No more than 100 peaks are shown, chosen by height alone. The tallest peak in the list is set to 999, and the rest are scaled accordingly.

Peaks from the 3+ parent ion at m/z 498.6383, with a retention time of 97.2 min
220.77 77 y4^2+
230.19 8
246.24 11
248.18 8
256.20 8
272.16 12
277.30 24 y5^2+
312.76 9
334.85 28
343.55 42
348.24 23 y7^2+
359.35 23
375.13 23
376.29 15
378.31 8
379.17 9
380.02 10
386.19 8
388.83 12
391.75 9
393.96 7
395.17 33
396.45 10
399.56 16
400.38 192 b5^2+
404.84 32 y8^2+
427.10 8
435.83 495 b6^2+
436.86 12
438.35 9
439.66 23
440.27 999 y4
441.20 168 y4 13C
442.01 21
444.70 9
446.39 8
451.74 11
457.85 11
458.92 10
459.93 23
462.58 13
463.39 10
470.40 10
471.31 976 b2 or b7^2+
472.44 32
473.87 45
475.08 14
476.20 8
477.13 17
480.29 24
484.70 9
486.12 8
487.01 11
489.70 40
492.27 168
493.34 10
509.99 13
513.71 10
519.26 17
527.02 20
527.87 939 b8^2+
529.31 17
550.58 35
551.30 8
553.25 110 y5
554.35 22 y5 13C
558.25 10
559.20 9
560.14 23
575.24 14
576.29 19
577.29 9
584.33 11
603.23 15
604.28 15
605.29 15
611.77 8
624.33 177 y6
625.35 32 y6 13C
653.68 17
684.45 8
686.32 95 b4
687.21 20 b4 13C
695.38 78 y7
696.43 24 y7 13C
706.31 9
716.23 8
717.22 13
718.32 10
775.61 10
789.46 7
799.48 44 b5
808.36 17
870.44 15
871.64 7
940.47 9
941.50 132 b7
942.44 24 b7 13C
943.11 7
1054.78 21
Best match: (tmt)-LQSQLAALPAPR [confident]
Mods: a TMT 6/10/11-plex tag on the N-terminus | Monoisotopic mass: 1492.8929 Da | Explained intensity: 78% | Backbone bonds with an ion: 5 of 11 | Source protein: Pre-mRNA-splicing factor cef-1 (PAPYR_7033, A0ABQ8UDV5) | Taxon: Paratrimastix pyriformis | Measured neutral mass: 1492.893 Da | Order not fixed by the main ion series: L1-Q4, P9-R12

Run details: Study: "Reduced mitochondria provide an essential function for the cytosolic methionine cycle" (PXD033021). Organism: Paratrimastix pyriformis. The sample: material: cells; tmt channels: differential centrifugation subcellular fractions (LOPIT). Peptides were generated by digestion with trypsin. Data were collected with CID fragmentation on Orbitrap Fusion. Fragment tolerance: 0.5 m/z.